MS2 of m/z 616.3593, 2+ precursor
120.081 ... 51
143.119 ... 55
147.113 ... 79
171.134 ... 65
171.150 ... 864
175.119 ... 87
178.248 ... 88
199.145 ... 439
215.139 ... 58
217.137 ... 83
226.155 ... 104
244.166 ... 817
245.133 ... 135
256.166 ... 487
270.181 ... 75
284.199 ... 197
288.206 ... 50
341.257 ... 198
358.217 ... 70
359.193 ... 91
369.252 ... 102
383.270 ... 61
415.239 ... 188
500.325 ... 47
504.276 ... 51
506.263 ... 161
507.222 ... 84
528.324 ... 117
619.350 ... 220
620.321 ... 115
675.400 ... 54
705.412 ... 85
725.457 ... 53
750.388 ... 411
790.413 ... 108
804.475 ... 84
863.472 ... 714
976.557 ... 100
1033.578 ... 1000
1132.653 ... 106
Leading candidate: VVGILMIFDPK (99%)
Calculated mass: 1230.7046 Da
Bond coverage: 10 of 10
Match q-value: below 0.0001
From protein: Secreted protein (perm-2, O44145)
Residues: 162-172
Order taken from the database: none
Ion assignments:
m/z 120.081: F immonium
m/z 147.113: y1
m/z 171.150: a2
m/z 199.145: b2
m/z 217.137: LM-CO internal
m/z 226.155: y2-H2O
m/z 244.166: y2
m/z 245.133: LM internal
m/z 256.166: b3
m/z 270.181: VGI internal
m/z 284.199: GIL internal
m/z 341.257: a4
m/z 358.217: ILM internal
m/z 359.193: y3
m/z 369.252: b4
m/z 415.239: GILM internal
m/z 506.263: y4
m/z 619.350: y5
m/z 750.388: y6
m/z 863.472: y7
m/z 976.557: y8
m/z 1033.578: y9
m/z 1132.653: y10

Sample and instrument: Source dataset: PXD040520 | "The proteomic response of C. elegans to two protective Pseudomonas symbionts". The analysed material came from Caenorhabditis elegans. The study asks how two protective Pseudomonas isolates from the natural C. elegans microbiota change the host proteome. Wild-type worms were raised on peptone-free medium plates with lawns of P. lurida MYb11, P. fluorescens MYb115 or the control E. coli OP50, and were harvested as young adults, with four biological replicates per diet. Recorded for this sample: material: whole body; genotype: wild type; treatment: Escherichia coli OP50 (control); time: 12 h post L4 (young adult); medium: peptone-free medium plates. Proteolysis was carried out with trypsin. The instrument was Orbitrap Fusion Lumos, and the fragmentation method was HCD.